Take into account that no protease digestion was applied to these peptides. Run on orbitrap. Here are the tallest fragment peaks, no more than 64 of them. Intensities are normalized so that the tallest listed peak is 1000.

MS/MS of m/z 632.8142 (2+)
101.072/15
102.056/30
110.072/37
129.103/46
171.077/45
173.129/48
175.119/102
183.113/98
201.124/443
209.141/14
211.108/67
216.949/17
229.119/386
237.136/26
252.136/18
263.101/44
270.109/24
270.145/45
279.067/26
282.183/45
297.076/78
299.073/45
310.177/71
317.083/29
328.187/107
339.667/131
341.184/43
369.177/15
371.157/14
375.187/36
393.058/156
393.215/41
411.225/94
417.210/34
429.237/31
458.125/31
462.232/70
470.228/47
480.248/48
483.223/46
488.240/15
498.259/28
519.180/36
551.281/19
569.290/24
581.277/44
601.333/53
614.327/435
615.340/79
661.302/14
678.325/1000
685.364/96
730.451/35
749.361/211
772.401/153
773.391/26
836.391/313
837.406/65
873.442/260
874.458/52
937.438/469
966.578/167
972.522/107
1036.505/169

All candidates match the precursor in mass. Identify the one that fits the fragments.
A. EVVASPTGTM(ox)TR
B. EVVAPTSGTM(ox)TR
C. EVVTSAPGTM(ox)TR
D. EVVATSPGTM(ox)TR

It's C: EVVTSAPGTM(ox)TR. Ion types: b and y; matched: 6 for A, 6 for B, 12 for C and 8 for D.

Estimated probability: 99%
Peak identities: {"y1": 175.119, "y5": 581.277, "y6": 678.325, "y6 2+": 339.667, "y7": 749.361, "y7 2+": 375.187, "y8": 836.391, "y9": 937.438, "y10": 1036.505, "b2": 229.119, "b3": 328.187, "b4": 429.237, "y6-CH4SO": 614.327, "y6-NH3": 661.302, "y7-CH4SO": 685.364, "y8-CH4SO": 772.401, "y9-CH4SO": 873.442, "b2-H2O": 211.108, "b3-H2O": 310.177, "b4-H2O": 411.225, "b5-H2O": 498.259, "b6-H2O": 569.290, "a1": 102.056, "a2": 201.124}